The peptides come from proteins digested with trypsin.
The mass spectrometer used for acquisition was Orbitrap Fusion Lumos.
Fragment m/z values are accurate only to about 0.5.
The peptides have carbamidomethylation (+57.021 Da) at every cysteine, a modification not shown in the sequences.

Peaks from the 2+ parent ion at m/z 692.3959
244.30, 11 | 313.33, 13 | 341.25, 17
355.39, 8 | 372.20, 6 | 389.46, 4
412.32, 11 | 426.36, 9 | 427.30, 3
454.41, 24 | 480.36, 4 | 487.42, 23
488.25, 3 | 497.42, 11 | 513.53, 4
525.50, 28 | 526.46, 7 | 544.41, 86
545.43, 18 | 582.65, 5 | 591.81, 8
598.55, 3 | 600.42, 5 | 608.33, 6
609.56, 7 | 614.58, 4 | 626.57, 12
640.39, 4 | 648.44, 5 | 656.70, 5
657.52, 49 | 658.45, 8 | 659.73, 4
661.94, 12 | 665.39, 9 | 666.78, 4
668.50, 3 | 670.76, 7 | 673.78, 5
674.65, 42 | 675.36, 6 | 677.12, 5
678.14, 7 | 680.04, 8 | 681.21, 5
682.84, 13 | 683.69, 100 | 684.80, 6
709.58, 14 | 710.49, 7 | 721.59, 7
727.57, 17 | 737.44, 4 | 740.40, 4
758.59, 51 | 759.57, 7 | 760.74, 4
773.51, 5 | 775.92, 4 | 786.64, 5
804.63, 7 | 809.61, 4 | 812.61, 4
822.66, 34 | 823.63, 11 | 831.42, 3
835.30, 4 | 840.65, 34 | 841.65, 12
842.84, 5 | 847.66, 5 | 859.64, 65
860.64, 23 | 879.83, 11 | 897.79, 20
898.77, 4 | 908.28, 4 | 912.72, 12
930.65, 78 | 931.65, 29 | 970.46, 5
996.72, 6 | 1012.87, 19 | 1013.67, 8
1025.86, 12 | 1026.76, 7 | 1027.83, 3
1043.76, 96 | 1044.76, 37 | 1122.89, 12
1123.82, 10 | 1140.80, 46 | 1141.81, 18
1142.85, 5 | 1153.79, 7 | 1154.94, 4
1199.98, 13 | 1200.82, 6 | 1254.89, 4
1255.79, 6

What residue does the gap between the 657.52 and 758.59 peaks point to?
The peaks are 101.07 apart, matching threonine (T) with residue mass 101.05.

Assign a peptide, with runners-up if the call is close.
AIGVLATTLGDQPK, near certain

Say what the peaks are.
| m/z | ion |
|---|---|
| 244.30 | y2 |
| 487.42 | y4 |
| 544.41 | y5 |
| 657.52 | y6 |
| 758.59 | y7 |
| 859.64 | y8 |
| 930.65 | y9 |
| 1043.76 | y10 |
| 341.25 | b4 |
| 454.41 | b5 |
| 525.50 | b6 |
| 626.57 | b7 |
| 727.57 | b8 |
| 840.65 | b9 |
| 897.79 | b10 |
| 1012.87 | b11 |
| 1140.80 | b12 |
| 355.39 | y3-17 |
| 912.72 | y9-18 |
| 709.58 | b8-18 |
| 822.66 | b9-18 |
| 313.33 | a4 |
| 426.36 | a5 |
| 497.42 | a6 |
| 598.55 | a7 |
| 683.69 | prec-18^2 |
| 488.25 | y4 isotope |
| 545.43 | y5 isotope |
| 658.45 | y6 isotope |
| 710.49 | b8-18 isotope |
| 759.57 | y7 isotope |
| 823.63 | b9-18 isotope |
| 841.65 | b9 isotope |
| 860.64 | y8 isotope |
| 898.77 | b10 isotope |
| 931.65 | y9 isotope |
| 1044.76 | y10 isotope |
| 1141.81 | b12 isotope |

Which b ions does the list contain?
b4, b5, b6, b7, b8, b9, b10, b11 and b12.

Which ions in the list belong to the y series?
y2, y4, y5, y6, y7, y8, y9 and y10.

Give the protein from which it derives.
long-chain-alcohol oxidase (SELMODRAFT_116855, D8SH84), residues 356 to 369; it is shared, with other genes numbering 2.